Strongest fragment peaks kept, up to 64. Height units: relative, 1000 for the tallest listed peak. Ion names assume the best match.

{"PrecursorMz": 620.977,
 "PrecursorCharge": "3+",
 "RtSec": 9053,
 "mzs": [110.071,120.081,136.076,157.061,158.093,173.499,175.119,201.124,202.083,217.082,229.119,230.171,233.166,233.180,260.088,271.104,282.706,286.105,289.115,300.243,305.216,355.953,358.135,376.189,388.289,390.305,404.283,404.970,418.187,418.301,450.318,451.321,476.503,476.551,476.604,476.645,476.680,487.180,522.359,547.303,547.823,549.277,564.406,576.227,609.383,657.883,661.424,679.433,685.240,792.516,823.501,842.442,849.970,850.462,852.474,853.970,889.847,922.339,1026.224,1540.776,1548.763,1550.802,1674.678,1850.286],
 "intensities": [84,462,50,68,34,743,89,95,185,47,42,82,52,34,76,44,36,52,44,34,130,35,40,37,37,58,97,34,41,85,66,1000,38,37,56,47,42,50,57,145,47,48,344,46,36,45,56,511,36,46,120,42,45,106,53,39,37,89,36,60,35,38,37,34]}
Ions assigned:
  451.321 y1
  564.406 y2
  282.706 y2^2
  679.433 y3
  792.516 y4
  202.083 b2
  289.115 b3
  576.227 b6
  922.339 b10
  661.424 y3-18
  271.104 b3-18
  358.135 b4-18
  487.180 b5-18
  201.124 int(LD-28)
  217.082 int(SE)
  229.119 int(LD)
  260.088 int(SGD)
  376.189 int(DFL)
  120.081 immonium F
  305.216 cleaved tag
Shortlist:
1. SNSSEASSGDFLDLK[+304.2071]	0.99
Molecular formula: C72[13C]7H126N18[15N]2O31
Calculated mass: 1859.9073 Da
Bond coverage: 8 of 14
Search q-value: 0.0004
Residues the ladder does not order: S1-N2, S4-A6, S7-D10

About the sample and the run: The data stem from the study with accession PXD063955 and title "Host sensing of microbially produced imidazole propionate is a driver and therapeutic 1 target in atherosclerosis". The material is from Mus musculus. Digestion enzyme: trypsin. MS instrument: Orbitrap Fusion | fragmentation: HCD.